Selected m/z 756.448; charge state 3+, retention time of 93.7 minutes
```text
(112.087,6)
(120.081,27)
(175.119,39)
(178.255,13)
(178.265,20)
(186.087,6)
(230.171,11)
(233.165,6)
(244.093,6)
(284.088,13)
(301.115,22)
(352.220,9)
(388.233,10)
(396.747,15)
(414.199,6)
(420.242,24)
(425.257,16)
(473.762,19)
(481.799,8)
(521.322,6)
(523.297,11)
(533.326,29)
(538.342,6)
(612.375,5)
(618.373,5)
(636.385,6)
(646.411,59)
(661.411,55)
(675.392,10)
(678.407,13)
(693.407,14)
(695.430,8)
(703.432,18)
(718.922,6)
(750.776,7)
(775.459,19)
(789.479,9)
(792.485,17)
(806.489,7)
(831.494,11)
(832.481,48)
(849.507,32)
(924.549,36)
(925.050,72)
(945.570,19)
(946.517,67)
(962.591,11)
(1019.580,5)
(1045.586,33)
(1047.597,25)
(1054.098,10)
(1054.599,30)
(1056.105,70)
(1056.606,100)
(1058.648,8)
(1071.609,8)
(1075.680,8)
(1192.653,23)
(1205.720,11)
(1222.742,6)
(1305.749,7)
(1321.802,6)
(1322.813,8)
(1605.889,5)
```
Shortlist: {"[TMTpro]-DLLGQDVFLIGPPGPLRR": "99%"}
PTMs: a TMTpro tag on the N-terminus
Calculated mass: 2266.3122 Da
Share of listed intensity explained: 67%
Cleavages seen: 13 of 17
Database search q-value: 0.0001
From protein: von Willebrand factor A domain-containing protein 8 (Vwa8, Q8CC88)
Residues: 99-116
Precursor neutral mass: 2266.322 Da
Stretches of unproven order: P13-R17
Ion assignments: imm(R-17) (112.09), imm(F) (120.08), y1 (175.12), internal GQ (186.09), internal QD (244.09), internal GQD (301.12), y7-17^2 (388.23), y7^2 (396.75), internal LGQD (414.20), b1 (420.24), y8^2 (425.26), y9^2 (481.80), internal PGPLR (521.32), b2 (533.33), y10^2 (538.34), internal PPGPLR (618.37), b3 (646.41), y12^2 (661.41), y6-17 (678.41), y6 (695.43), b4 (703.43), y13^2 (718.92), precursor-17^3 (750.78), y7-17 (775.46), y7 (792.49), b5 (831.49), y8-17 (832.48), y8 (849.51), y17^2 (924.55), y17^2+i (925.05), y9-17 (945.57), b6 (946.52), y9 (962.59), b7 (1045.59), y10-17 (1058.65), y10 (1075.68), b8 (1192.65), y11-17 (1205.72), y11 (1222.74), b9 (1305.75), y12 (1321.80), y12+i (1322.81)

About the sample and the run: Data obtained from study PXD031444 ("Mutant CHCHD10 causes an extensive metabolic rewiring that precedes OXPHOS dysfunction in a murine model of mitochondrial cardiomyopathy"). Organism(s): Mus musculus. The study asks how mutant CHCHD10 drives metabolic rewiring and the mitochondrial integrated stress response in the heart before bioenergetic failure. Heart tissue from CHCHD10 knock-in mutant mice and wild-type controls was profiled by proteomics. The sample: material: heart. Peptides were generated by digestion with trypsin. The instrument was Orbitrap Fusion Lumos, and the fragmentation method was HCD.